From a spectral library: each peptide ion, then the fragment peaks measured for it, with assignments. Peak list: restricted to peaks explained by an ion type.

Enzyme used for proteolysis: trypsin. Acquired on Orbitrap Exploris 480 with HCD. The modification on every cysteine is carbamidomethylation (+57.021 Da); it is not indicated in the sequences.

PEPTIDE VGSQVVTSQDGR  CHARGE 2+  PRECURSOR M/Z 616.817
129.102 : 56 = a2
157.097 : 14 = b2
175.119 : 41 = y1
216.098 : 25 = internal SQ
232.140 : 33 = y2
354.176 : 12 = b4-H2O
372.187 : 25 = b4
562.259 : 18 = y5
607.804 : 37 = precursor-H2O++
608.294 : 86 = precursor-NH3++
663.307 : 67 = y6
762.374 : 100 = y7
861.442 : 47 = y8
1076.518 : 17 = y10
1133.545 : 14 = y11
Posterior probability: 99%

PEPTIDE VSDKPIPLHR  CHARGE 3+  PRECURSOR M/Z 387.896
159.113 : 15 = a2
175.119 : 48 = y1
187.109 : 10 = b2
261.661 : 25 = y4++
312.178 : 23 = y2
425.260 : 25 = y3
430.776 : 8 = y7++
522.315 : 99 = y4
531.804 : 10 = y9++
640.369 : 11 = b6
732.452 : 100 = y6
Posterior probability: 99%

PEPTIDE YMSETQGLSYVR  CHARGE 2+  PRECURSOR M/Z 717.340
136.076 : 45 = Y immonium
175.119 : 15 = y1
189.087 : 4 = internal SE-CO
217.082 : 9 = internal SE
230.114 : 4 = internal TQ
267.116 : 68 = a2
274.187 : 4 = y2
295.111 : 16 = b2
318.131 : 4 = internal SET
364.133 : 5 = b3-H2O
382.142 : 6 = b3
437.250 : 5 = y3
524.283 : 16 = y4
637.367 : 6 = y5
694.388 : 42 = y6
805.425 : 6 = y7-NH3
822.447 : 25 = y7
923.494 : 39 = y8
1052.536 : 17 = y9
1121.558 : 8 = y10-H2O
1139.569 : 100 = y10
1270.611 : 10 = y11
Posterior probability: 99%